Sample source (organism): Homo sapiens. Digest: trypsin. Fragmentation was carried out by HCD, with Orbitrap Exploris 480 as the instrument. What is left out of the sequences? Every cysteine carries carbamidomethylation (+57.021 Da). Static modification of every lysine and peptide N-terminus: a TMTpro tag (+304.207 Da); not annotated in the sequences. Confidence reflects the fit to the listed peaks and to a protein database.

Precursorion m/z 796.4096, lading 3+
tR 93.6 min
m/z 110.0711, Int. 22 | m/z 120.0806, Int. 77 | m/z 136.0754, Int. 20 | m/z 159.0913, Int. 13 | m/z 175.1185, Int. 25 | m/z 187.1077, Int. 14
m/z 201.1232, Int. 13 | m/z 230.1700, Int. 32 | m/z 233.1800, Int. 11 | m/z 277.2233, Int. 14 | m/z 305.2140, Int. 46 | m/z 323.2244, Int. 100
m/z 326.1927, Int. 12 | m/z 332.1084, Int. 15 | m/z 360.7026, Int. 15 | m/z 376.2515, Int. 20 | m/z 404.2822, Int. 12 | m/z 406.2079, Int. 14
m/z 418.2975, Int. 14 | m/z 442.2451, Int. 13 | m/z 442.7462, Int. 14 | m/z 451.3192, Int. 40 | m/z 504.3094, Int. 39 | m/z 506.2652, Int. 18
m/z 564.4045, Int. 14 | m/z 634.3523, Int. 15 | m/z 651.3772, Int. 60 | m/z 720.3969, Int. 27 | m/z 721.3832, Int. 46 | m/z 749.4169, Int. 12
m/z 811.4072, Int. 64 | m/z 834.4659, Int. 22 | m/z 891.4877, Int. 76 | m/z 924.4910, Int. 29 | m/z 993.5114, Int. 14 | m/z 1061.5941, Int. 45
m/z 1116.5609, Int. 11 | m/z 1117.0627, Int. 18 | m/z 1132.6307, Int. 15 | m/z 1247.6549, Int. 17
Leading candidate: AGAFCLSEDAGLGISSTASLR
Assignment confidence: 99%
Other contenders: none close
PTMs: only the fixed ones
Calculated monoisotopic mass: 2386.2123 Da
Mass error: -2.2 ppm
Share of listed intensity explained: 58%
Bond coverage: 13 of 20
Precursor neutral mass: 2386.207 Da
Order not shown by the fragments: G2-A3, S7-E8, G11-L12, S16-L20
Ions assigned:
* 120.0806 = imm F
* 891.4877 = y9
* 811.4072 = b5
* 651.3772 = b4
* 305.2140 = cleaved tag
* 721.3832 = y7
* 1061.5941 = y11
* 504.3094 = b3
* 924.4910 = b6
* 175.1185 = y1
* 834.4659 = y8
* 376.2515 = b1
* 1247.6549 = y13
* 634.3523 = y6
* 1132.6307 = y12
* 332.1084 = int SED
* 993.5114 = b7-H2O
* 201.1232 = int LS